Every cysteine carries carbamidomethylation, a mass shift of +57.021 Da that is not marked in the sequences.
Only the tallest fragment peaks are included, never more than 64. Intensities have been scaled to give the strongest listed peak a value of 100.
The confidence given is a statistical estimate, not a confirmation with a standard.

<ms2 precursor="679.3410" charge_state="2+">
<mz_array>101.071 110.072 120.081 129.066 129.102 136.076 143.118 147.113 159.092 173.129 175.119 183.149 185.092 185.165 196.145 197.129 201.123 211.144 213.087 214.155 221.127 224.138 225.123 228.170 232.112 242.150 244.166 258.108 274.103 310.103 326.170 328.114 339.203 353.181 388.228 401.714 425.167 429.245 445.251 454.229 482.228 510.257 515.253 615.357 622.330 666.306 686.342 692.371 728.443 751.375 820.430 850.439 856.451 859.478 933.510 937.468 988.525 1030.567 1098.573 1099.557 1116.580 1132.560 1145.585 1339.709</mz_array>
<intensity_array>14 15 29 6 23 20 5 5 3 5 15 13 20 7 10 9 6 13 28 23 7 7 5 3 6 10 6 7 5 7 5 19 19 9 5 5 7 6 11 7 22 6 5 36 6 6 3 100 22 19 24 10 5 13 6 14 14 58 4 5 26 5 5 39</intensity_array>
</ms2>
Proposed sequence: DPDPLQPIYGSR, very strong
Precursor mass error: +0.0 ppm
From protein: Uncharacterized protein (NEMVEDRAFT_v1g246312, A7SN52)
Position in protein: 329-340
Taxon: Nematostella vectensis
Measured neutral mass: 1356.667 Da
Fragment ions: 175.119 y1+ | 692.371 y6+ | 820.430 y7+ | 933.510 y8+ | 1030.567 y9+ | 1145.585 y10+ | 213.087 b2+ | 328.114 b3+ | 425.167 b4+ | 666.306 b6+ | 401.714 y7-H2O++ | 310.103 b3-H2O+ | 185.092 a2+ | 326.170 int DPL | 339.203 int PLQ | 454.229 int DPLQ | 101.071 imm(Q) | 136.076 imm(Y)

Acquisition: Species: Nematostella vectensis. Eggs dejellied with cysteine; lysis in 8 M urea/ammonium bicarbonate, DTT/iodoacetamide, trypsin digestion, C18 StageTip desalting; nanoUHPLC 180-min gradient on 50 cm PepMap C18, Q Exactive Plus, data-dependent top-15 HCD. Digestion of the proteins employed trypsin. Fragments with a clear isotope pattern were recalculated as singly charged ions.